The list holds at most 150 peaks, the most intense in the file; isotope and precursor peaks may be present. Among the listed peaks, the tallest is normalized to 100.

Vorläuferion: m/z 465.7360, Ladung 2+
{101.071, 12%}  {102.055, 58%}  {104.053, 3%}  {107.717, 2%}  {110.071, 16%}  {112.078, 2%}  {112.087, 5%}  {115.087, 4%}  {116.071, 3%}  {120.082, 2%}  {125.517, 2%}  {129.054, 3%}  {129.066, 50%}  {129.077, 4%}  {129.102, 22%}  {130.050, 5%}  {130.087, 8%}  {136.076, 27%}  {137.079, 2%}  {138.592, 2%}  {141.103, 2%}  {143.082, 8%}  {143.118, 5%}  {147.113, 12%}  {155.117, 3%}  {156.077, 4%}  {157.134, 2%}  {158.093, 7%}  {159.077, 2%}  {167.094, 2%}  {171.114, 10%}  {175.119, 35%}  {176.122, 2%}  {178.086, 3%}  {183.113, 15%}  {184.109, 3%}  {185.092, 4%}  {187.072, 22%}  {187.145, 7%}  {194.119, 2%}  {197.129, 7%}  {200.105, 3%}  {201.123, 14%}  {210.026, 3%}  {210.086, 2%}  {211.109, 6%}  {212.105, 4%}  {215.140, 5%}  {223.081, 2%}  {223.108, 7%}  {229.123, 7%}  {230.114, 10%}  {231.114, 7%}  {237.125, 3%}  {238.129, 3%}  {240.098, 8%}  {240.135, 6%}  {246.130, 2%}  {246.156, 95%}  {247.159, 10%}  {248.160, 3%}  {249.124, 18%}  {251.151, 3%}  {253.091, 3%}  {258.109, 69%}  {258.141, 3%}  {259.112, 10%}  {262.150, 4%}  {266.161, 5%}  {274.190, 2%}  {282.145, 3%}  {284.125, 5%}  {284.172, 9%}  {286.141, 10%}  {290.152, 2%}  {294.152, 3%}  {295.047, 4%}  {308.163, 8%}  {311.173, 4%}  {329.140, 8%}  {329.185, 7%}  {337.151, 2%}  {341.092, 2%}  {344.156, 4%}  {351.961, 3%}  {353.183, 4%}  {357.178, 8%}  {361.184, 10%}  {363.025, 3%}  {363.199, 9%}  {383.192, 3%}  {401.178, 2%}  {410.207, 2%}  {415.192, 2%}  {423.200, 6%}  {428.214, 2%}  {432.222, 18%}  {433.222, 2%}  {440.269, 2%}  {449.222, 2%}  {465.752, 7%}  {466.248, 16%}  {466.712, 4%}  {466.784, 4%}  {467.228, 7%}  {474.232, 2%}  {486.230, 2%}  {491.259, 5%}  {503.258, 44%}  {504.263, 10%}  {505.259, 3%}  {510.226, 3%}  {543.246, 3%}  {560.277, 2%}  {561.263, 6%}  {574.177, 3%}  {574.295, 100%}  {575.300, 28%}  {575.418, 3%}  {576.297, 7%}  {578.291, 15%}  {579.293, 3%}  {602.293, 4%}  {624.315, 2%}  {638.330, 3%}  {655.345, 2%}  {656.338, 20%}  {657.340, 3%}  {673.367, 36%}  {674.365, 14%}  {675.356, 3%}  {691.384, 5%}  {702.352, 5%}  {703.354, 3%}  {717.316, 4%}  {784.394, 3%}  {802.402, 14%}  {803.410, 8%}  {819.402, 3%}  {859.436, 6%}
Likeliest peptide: AGEVAAADAR
Confidence: 0.99
Molecular formula: C37H63N13O15
Precursor mass error: +0.8 ppm
Share of listed intensity explained: 61%
Bond coverage: 9 of 9
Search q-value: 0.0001
Species: Bombyx mori
Measured neutral mass: 929.457 Da
Interpreted peaks:
| m/z | ion |
|---|---|
| 101.071 | a2 |
| 102.055 | E immonium |
| 112.087 | R-NH3 immonium |
| 115.087 | int(AA-CO) |
| 129.066 | b2 |
| 143.082 | int(AA) |
| 143.118 | int(VA-CO) |
| 158.093 | y1-NH3 |
| 159.077 | int(GE-CO) |
| 171.114 | int(VA) |
| 175.119 | y1 |
| 176.122 | y1 isotope |
| 187.072 | int(GE) |
| 230.114 | a3 |
| 240.098 | b3-H2O |
| 246.156 | y2 |
| 247.159 | y2 isotope |
| 248.160 | y2 2nd isotope |
| 258.109 | b3 |
| 259.112 | b3 isotope |
| 286.141 | int(GEV) |
| 329.185 | a4 |
| 344.156 | y3-NH3 |
| 357.178 | b4 |
| 361.184 | y3 |
| 410.207 | b5-H2O |
| 415.192 | y4-NH3 |
| 428.214 | b5 |
| 432.222 | y4 |
| 433.222 | y4 isotope |
| 486.230 | y5-NH3 |
| 503.258 | y5 |
| 504.263 | y5 isotope |
| 574.295 | y6 |
| 575.300 | y6 isotope |
| 656.338 | y7-NH3 |
| 657.340 | y7-NH3 isotope |
| 673.367 | y7 |
| 674.365 | y7 isotope |
| 784.394 | y8-H2O |
| 802.402 | y8 |
| 803.410 | y8 isotope |
| 859.436 | y9 |

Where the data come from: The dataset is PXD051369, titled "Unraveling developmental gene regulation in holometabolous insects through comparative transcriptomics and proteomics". Sample: Bombyx mori. Recorded for this sample: material: whole animal; time: egg, freshly laid (white); stage: egg. Digestion: trypsin. These are HCD spectra acquired on Orbitrap Exploris 480.